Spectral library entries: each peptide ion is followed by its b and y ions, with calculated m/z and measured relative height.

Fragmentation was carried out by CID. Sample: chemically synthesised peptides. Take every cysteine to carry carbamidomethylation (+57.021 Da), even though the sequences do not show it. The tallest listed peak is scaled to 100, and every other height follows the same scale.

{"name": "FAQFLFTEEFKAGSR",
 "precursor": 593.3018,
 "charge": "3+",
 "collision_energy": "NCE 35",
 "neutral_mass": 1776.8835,
 "ions": [[175.119,2,"y1"],[195.608,1,"y4++"],[219.113,7,"b2"],[259.656,1,"y5++"],[262.151,2,"y2"],[319.172,3,"y3"],[333.190,4,"y6++"],[347.171,10,"b3"],[390.210,4,"y4"],[397.711,1,"y7++"],[462.233,8,"y8++"],[494.240,11,"b4"],[512.757,23,"y9++"],[518.305,5,"y5"],[586.291,28,"y10++"],[607.324,8,"b5"],[642.833,44,"y11++"],[665.373,1,"y6"],[694.848,2,"b11++"],[716.367,100,"y12++"],[730.366,2,"b12++"],[754.392,4,"b6"],[758.877,5,"b13++"],[780.396,79,"y13++"],[794.416,2,"y7"],[802.393,4,"b14++"],[815.915,20,"y14++"],[855.440,2,"b7"],[923.458,1,"y8"],[984.483,1,"b8"],[1024.506,1,"y9"],[1113.525,1,"b9"],[1171.574,1,"y10"],[1284.658,1,"y11"],[1516.747,1,"b13"]]}

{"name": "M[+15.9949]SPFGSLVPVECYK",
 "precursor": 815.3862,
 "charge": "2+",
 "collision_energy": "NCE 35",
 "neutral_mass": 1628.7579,
 "ions": [[235.075,1,"b2"],[310.176,1,"y2"],[332.127,1,"b3"],[470.207,4,"y3"],[479.196,2,"b4"],[504.265,1,"y8++"],[536.217,2,"b5"],[576.292,1,"y10++"],[599.249,5,"y4"],[623.249,2,"b6"],[698.318,55,"y5"],[698.352,55,"y12++"],[736.333,9,"b7"],[741.869,2,"y13++"],[795.371,100,"y6"],[835.402,30,"b8"],[894.439,22,"y7"],[932.455,1,"b9"],[1007.523,8,"y8"],[1031.523,3,"b10"],[1094.555,5,"y9"],[1151.577,7,"y10"],[1160.566,3,"b11"],[1298.645,2,"y11"],[1320.596,1,"b12"],[1395.698,7,"y12"],[1482.730,1,"y13"],[1483.660,2,"b13"]]}

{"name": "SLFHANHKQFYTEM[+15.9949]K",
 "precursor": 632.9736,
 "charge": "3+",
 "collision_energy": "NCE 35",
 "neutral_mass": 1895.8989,
 "ions": [[201.123,5,"b2"],[212.099,3,"y3++"],[243.129,1,"b4++"],[294.148,27,"y2"],[344.155,2,"y5++"],[348.192,5,"b3"],[404.198,4,"b7++"],[423.191,8,"y3"],[468.246,39,"b8++"],[481.718,5,"y7++"],[485.251,13,"b4"],[524.238,19,"y4"],[532.275,34,"b9++"],[545.766,24,"y8++"],[556.288,15,"b5"],[605.809,100,"b10++"],[614.295,66,"y9++"],[670.331,12,"b6"],[671.316,19,"y10++"],[687.302,29,"y5"],[687.341,29,"b11++"],[706.835,53,"y11++"],[737.865,16,"b12++"],[775.364,76,"y12++"],[802.386,92,"b13++"],[807.390,29,"b7"],[834.370,42,"y6"],[848.899,97,"y13++"],[875.904,25,"b14++"],[905.441,1,"y14++"],[935.485,9,"b8"],[962.429,39,"y7"],[1063.543,2,"b9"],[1090.524,4,"y8"],[1210.612,1,"b10"],[1227.583,1,"y9"],[1341.626,1,"y10"],[1373.675,1,"b11"],[1412.663,1,"y11"],[1474.723,1,"b12"]]}

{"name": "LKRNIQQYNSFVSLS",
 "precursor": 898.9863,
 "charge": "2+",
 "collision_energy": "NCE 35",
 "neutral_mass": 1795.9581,
 "ions": [[306.166,1,"y3"],[398.287,1,"b3"],[405.234,1,"y4"],[441.269,1,"b7++"],[512.330,4,"b4"],[522.801,1,"b8++"],[552.303,2,"y5"],[623.339,4,"b10++"],[625.414,7,"b5"],[639.335,2,"y6"],[696.873,24,"b11++"],[746.407,62,"b12++"],[753.378,15,"y7"],[753.473,15,"b6"],[778.397,1,"y13++"],[789.923,34,"b13++"],[842.444,5,"y14++"],[846.465,100,"b14++"],[881.532,34,"b7"],[916.441,1,"y8"],[1044.500,14,"y9"],[1044.595,14,"b8"],[1158.638,11,"b9"],[1172.558,1,"y10"],[1245.670,4,"b10"],[1285.642,1,"y11"],[1392.738,7,"b11"],[1399.685,1,"y12"],[1491.807,2,"b12"],[1555.786,2,"y13"],[1578.839,1,"b13"]]}

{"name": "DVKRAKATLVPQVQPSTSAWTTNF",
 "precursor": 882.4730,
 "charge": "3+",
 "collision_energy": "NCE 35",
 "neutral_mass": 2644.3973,
 "ions": [[250.153,1,"b4++"],[280.129,3,"y2"],[343.198,1,"b3"],[349.719,1,"b6++"],[381.177,3,"y3"],[385.238,1,"b7++"],[482.225,4,"y4"],[492.303,7,"b9++"],[499.299,1,"b4"],[541.838,85,"b10++"],[570.336,1,"b5"],[590.364,2,"b11++"],[654.393,12,"b12++"],[668.304,5,"y5"],[698.431,3,"b6"],[703.928,27,"b13++"],[739.341,2,"y6"],[767.957,67,"b14++"],[769.468,4,"b7"],[816.483,4,"b15++"],[826.373,2,"y7"],[859.999,2,"b16++"],[870.516,8,"b8"],[910.523,6,"b17++"],[927.421,1,"y8"],[954.039,7,"b18++"],[983.600,2,"b9"],[989.558,26,"b19++"],[1014.453,3,"y9"],[1038.542,1,"y19++"],[1074.060,4,"y20++"],[1082.597,100,"b20++"],[1082.668,100,"b10"],[1111.505,38,"y10"],[1133.121,49,"b21++"],[1152.111,2,"y21++"],[1179.721,1,"b11"],[1183.645,49,"b22++"],[1216.158,1,"y22++"],[1239.564,10,"y11"],[1240.666,18,"b23++"],[1265.693,1,"y23++"],[1307.779,1,"b12"],[1338.632,2,"y12"],[1406.848,1,"b13"],[1466.691,1,"y13"],[1534.906,1,"b14"],[1563.744,23,"y14"],[1631.959,1,"b15"],[1662.812,1,"y15"],[1775.896,1,"y16"]]}

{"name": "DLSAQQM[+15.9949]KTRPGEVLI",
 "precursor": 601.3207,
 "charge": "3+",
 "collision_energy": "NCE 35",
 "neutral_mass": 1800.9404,
 "ions": [[229.118,1,"b2"],[245.186,4,"y2"],[316.150,1,"b3"],[344.254,1,"y3"],[387.187,1,"b4"],[392.240,1,"y7++"],[442.764,1,"y8++"],[473.297,1,"y4"],[510.245,1,"b9++"],[515.246,1,"b5"],[530.318,1,"y5"],[580.329,2,"y10++"],[588.296,4,"b10++"],[627.371,1,"y6"],[636.822,1,"b11++"],[643.305,1,"b6"],[644.358,1,"y11++"],[665.333,1,"b12++"],[708.387,1,"y12++"],[729.854,7,"b13++"],[779.388,56,"b14++"],[783.472,1,"y7"],[787.422,13,"y14++"],[790.340,1,"b7"],[835.930,100,"b15++"],[884.520,1,"y8"],[918.435,1,"b8"],[1012.615,1,"y9"],[1019.483,1,"b9"],[1175.584,1,"b10"],[1272.636,1,"b11"],[1329.658,1,"b12"]]}